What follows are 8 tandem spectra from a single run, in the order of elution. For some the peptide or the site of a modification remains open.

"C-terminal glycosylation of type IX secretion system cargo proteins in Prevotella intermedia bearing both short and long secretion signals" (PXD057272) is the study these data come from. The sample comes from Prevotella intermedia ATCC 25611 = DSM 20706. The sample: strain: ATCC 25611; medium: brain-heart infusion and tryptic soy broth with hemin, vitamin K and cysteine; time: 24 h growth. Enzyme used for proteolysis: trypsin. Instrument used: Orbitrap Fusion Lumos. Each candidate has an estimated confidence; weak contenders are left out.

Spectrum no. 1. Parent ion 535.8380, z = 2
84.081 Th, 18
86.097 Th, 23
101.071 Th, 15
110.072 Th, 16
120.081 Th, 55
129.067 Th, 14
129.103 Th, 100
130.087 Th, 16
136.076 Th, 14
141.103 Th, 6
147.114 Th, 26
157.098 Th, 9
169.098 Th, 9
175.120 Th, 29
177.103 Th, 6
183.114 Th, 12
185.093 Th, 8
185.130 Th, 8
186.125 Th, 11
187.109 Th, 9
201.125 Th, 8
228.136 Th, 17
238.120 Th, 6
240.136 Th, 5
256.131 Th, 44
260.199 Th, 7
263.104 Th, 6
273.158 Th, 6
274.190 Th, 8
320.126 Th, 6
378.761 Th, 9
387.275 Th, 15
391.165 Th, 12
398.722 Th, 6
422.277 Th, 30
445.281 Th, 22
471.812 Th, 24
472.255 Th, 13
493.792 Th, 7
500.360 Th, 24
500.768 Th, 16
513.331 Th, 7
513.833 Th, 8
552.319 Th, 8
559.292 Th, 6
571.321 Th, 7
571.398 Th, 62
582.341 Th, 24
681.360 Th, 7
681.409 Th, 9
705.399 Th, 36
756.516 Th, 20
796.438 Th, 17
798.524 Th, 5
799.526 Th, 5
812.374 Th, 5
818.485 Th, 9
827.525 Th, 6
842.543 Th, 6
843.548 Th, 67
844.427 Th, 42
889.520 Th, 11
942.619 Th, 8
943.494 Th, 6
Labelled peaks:
y1 175.120
y2 274.190
y3 387.275
y4 500.360
y5 571.398
y6 756.516
y6 2+ 378.761
y7 843.548
y7 2+ 422.277
y8 942.619
y8 2+ 471.812
b2 129.067
b3 228.136
b6 571.321
a2 101.071
immonium L/I 86.097
Plausible peptides:
1. GAVSK(cam)ALIVR (90%)
Modified residues: carbamidomethylation on K5

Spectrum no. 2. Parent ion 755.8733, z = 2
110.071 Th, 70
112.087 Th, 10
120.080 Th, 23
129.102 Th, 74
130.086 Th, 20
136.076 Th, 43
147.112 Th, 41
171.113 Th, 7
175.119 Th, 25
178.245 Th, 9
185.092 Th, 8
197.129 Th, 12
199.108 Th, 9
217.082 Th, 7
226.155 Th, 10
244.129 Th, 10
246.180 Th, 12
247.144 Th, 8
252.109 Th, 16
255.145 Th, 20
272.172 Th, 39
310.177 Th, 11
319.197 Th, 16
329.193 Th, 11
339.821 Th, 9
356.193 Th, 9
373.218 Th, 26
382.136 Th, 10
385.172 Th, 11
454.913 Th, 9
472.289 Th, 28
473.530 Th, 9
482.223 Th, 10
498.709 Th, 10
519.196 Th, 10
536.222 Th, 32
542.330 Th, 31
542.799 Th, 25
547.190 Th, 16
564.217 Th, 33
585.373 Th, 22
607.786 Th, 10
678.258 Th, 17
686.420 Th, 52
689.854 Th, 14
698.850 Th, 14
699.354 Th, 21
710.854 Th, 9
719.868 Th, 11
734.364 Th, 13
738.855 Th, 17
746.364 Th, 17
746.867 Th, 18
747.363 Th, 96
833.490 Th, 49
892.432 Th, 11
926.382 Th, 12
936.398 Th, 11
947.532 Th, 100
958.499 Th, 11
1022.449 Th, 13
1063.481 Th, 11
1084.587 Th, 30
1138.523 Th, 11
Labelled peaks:
y1 175.119
y2 272.172
y3 373.218
y4 472.289
y5 585.373
y6 686.420
y7 833.490
y8 947.532
y9 1084.587
y9 2+ 542.799
y13 2+ 698.850
b6 564.217
b7 678.258
b9 926.382
b11 1138.523
y2-NH3 255.145
y3-NH3 356.193
y13-H2O 2+ 689.854
b6-NH3 547.190
a6 536.222
parent-H2O 2+ 746.867
parent-NH3 2+ 747.363
internal-TP-CO 171.113
internal-TP 199.108
internal-HN 252.109
immonium H 110.071
immonium R-NH3 112.087
immonium F 120.080
y13 2+ iso1 699.354
Plausible peptides:
1. NSN(-nh3)GAHNFTIVTPR (65%)
2. N(-nh3)SNGAHNFTIVTPR (5%)

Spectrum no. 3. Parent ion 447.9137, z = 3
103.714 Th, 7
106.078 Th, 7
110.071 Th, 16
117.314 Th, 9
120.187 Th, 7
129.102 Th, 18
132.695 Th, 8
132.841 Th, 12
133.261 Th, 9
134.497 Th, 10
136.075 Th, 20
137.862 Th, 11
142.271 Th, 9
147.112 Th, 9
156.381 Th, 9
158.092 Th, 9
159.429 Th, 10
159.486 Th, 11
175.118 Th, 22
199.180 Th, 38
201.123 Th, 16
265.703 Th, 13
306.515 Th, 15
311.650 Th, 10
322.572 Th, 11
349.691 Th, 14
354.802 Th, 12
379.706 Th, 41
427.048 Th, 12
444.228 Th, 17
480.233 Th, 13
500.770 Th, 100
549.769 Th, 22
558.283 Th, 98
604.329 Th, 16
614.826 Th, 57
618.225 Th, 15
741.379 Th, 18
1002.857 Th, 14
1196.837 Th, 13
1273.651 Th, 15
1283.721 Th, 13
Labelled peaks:
y1 175.118
y5 2+ 379.706
y6 2+ 444.228
y7 2+ 500.770
y8 2+ 558.283
y9 2+ 614.826
y1-NH3 158.092
y5-NH3 741.379
y8-NH3 2+ 549.769
a2 199.180
immonium H 110.071
Plausible peptides:
1. ILDLEHE(me)FRR (80%)

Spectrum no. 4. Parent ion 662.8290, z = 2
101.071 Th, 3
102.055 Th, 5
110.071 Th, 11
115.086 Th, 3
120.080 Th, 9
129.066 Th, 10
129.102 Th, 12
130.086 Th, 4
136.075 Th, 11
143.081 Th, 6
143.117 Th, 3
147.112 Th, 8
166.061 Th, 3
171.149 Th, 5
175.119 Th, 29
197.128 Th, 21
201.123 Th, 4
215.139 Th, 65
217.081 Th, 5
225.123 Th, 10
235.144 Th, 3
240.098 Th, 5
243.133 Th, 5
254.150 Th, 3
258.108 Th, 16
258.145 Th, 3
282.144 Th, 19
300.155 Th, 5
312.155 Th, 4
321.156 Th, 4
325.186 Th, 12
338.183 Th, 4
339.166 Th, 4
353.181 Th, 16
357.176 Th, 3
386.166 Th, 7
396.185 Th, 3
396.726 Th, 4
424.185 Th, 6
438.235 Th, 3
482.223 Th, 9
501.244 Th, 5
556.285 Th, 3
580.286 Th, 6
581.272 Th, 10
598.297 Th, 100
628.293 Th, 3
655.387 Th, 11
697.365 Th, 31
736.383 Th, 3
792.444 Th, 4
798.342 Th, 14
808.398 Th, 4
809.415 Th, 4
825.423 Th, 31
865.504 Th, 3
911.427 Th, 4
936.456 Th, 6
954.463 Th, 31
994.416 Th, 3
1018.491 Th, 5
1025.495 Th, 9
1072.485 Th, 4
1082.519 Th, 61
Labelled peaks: nothing assigned
Plausible peptides: no confident match

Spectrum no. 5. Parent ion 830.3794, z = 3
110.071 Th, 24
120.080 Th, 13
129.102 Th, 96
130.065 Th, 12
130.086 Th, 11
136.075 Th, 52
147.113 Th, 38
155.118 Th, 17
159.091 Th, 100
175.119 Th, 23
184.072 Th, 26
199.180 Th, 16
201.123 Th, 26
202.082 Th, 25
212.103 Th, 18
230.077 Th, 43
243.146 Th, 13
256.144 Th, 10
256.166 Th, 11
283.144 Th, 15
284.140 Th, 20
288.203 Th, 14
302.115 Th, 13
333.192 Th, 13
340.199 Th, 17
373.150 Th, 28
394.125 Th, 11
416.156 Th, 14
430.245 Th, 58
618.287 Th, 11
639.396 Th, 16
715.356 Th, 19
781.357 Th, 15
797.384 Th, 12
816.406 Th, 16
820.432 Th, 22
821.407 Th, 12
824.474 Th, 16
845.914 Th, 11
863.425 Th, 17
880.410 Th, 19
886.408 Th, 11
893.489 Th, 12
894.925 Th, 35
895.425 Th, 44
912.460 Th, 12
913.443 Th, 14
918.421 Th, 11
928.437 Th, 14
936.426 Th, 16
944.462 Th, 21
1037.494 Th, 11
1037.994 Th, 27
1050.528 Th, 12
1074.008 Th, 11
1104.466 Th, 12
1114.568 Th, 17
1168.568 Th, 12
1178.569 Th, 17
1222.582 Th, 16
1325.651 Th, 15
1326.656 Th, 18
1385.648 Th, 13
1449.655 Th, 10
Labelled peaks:
y1 147.113
y2 333.192
y3 430.245
y6 880.410
y10 1449.655
y13 2+ 894.925
y14 2+ 944.462
y16 2+ 1037.494
b2 230.077
b3 416.156
y1-H2O 129.102
y1-NH3 130.086
y5-H2O 715.356
y6-CH4SO 816.406
y9-CH4SO 1222.582
y10-CH4SO 1385.648
y13-NH3 2+ 886.408
y14-CH4SO 2+ 912.460
a2 202.082
internal-PNK 340.199
internal-WGE 373.150
internal-PNKYD 618.287
internal-PNKYDY 781.357
immonium Y 136.075
immonium W 159.091
y13 2+ iso1 895.425
Plausible peptides:
1. NDWGEVPNKYDYKM(ox)W(ox)TPWK (75%)

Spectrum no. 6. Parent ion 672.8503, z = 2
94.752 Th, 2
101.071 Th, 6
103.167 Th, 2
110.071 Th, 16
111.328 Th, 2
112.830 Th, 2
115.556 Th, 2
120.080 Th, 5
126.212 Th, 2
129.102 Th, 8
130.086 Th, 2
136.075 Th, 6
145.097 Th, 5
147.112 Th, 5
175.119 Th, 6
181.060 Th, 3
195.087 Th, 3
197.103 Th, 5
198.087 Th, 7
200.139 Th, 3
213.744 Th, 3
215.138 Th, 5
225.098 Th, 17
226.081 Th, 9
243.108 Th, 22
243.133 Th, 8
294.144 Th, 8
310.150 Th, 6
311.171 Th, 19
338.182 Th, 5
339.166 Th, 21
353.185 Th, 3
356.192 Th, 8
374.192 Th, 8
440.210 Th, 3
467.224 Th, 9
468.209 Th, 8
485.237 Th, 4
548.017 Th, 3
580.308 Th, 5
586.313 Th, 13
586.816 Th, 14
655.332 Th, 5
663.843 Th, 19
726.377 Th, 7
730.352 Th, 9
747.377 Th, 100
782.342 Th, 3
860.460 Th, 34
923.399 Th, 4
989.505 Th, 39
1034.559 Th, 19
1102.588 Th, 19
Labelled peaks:
y1 175.119
y6 747.377
y6 2+ 374.192
y7 860.460
y8 989.505
y9 1102.588
b2 243.108
b3 356.192
b4 485.237
y6-NH3 730.352
b2-H2O 225.098
b2-NH3 226.081
b3-H2O 338.182
b3-NH3 339.166
b4-H2O 467.224
b4-NH3 468.209
b5-H2O 580.308
a1 101.071
parent-H2O 2+ 663.843
internal-IE-CO 215.138
internal-IE 243.133
immonium F 120.080
Plausible peptides:
1. QNIELPE(me)NAFR (85%)
Modified residues: methylation on E7

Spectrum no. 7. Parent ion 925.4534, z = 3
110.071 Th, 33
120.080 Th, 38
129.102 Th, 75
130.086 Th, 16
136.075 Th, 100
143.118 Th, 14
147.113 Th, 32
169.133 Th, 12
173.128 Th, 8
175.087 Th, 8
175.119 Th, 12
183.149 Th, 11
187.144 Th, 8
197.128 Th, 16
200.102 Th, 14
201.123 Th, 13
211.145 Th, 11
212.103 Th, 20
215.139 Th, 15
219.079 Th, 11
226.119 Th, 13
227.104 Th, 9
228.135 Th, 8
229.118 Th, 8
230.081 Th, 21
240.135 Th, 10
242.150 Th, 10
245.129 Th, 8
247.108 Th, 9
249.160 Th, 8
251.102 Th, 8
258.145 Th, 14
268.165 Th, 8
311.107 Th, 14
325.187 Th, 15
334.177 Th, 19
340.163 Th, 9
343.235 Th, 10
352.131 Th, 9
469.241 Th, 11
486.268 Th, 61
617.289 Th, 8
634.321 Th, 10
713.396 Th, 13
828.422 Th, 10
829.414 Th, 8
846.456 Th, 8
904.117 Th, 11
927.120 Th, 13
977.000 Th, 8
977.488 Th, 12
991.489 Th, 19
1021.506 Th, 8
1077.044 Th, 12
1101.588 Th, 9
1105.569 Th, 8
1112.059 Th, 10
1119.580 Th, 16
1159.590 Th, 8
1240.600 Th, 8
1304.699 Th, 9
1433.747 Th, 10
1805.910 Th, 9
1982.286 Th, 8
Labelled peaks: nothing assigned
Plausible peptides: not identified

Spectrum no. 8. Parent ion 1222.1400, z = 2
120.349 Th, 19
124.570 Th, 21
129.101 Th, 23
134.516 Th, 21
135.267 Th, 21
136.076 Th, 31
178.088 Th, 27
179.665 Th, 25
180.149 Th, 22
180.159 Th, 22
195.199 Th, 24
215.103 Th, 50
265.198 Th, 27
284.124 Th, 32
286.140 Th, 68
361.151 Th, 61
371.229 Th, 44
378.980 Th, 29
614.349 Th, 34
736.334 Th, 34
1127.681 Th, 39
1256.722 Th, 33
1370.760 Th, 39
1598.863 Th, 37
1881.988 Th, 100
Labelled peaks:
y10 1127.681
y11 1256.722
y12 1370.760
y14 1598.863
y17 1881.988
b2 215.103
b3 286.140
internal-PAD 284.124
immonium Y 136.076
Plausible peptides:
1. VDALYPADIDNEE(me)LNALLTAIR (35%)